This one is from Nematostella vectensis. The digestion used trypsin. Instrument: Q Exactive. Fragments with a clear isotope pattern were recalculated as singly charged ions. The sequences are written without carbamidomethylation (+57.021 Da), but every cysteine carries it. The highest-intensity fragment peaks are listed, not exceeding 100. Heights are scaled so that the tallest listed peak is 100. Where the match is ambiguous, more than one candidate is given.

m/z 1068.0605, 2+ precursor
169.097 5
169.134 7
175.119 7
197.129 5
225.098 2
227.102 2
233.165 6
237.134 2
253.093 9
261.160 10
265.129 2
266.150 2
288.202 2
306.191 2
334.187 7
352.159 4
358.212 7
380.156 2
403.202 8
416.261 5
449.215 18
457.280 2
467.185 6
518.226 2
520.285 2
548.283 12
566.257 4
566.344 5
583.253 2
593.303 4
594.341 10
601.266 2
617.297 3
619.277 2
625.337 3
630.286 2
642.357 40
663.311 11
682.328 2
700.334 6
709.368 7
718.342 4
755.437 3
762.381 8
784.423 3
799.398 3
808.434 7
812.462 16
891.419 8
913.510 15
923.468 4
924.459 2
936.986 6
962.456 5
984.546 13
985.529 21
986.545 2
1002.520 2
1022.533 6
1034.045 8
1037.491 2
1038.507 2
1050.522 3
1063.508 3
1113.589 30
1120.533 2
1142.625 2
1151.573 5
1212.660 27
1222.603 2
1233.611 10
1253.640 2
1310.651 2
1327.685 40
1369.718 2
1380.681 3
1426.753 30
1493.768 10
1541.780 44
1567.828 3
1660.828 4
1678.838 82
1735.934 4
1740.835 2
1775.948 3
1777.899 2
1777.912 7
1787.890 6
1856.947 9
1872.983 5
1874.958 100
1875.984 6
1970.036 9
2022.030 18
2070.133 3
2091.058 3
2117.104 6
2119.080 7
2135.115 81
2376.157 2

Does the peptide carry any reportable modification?
Negative.

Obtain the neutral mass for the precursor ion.
That works out to 2134.106 Da: (m/z − 1.00728) × 2.

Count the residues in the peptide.
19 residues long.

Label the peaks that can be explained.
y17 (1874.96), y15 (1678.84), parent (2135.12), y14 (1541.78), y12 (1327.69), y5 (642.36), y10 (1113.59), y13 (1426.75), y11 (1212.66), y18 (2022.03), internal PVHD (449.22), y7 (812.46), y8 (913.51), y9 (984.55), internal PVHDV (548.28), internal PVHDVD (663.31), b5 (594.34), b2 (261.16), b14 (1493.77), y17-H2O (1856.95), internal HD (253.09), y14-H2O^2 (762.38), internal PVH (334.19), b7 (808.43), y1 (175.12), internal PV-CO (169.13), y16 (1777.91), b3 (358.21), b6 (709.37), a2 (233.17), b9 (1022.53), internal HDVD (467.19), y3 (416.26), internal PV (197.13), a5 (566.34), b10 (1151.57), y15-H2O (1660.83), b8 (923.47), internal VHD (352.16), y6 (755.44), y5-NH3 (625.34), b13 (1380.68), b17^2 (924.46), b11 (1222.60), y2 (288.20), internal VH (237.13), y18-H2O^2 (1002.52), y12-NH3 (1310.65), internal HD-CO (225.10), internal PE (227.10), b4 (457.28)

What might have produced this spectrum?
LFPVHDVDVEATGLPEQIR
P(correct): 0.99
Runners-up: none close

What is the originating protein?
Protein transport protein Sec24C (NEMVEDRAFT_v1g103120, A7S3D9), residues 790 to 808.

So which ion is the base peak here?
The ion observed at m/z 1874.958 is y17. It represents the last 17 residues (PVHDVDVEATGLPEQIR), charge 1+.